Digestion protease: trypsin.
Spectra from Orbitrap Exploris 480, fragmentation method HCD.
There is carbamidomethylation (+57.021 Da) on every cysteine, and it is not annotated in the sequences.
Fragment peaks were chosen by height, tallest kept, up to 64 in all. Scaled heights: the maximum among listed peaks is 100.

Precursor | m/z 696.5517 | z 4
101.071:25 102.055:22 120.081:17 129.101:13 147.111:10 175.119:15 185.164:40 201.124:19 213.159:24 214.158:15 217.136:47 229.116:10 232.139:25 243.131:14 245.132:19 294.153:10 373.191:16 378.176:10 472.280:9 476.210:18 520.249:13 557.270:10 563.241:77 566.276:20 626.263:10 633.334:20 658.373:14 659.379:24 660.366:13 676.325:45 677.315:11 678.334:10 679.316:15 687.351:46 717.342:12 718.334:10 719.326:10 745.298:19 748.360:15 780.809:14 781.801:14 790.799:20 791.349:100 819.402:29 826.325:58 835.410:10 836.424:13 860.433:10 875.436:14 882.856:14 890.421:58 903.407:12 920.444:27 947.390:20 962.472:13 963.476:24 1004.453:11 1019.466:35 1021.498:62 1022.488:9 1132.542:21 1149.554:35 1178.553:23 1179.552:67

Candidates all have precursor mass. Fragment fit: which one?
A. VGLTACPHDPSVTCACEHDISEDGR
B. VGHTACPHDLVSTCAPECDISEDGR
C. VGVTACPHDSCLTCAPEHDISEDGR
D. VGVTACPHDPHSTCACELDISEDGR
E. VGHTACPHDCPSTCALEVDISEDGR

Final answer: E, VGHTACPHDCPSTCALEVDISEDGR. The b and y ion matches total 7 for A, 8 for B, 6 for C, 6 for D and 15 for E.

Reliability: very strong, 99%
Peaks accounted for: 791.349 is y7+, 563.241 is y5+, 826.325 is b15++, 890.421 is y8+, 676.325 is y6+, 1019.466 is y9+, 232.139 is y2+, 102.055 is immonium E, 1132.542 is y10+, 947.390 is b17++, 790.799 is b14++, 476.210 is y4+, 175.119 is y1+, 882.856 is b16++, 781.801 is b14-H2O++, 129.101 is a2+, 294.153 is b3+, 626.263 is b6+
Another precursor seems to contribute: MIQTTADLAAACK/2 at m/z 697.34, with 147.111 is y1+, 245.132 is b2+, 373.191 is b3+, 633.334 is y6+, 748.360 is y7+, 819.402 is y8+, 920.444 is y9+, 1021.498 is y10+, 1149.554 is y11+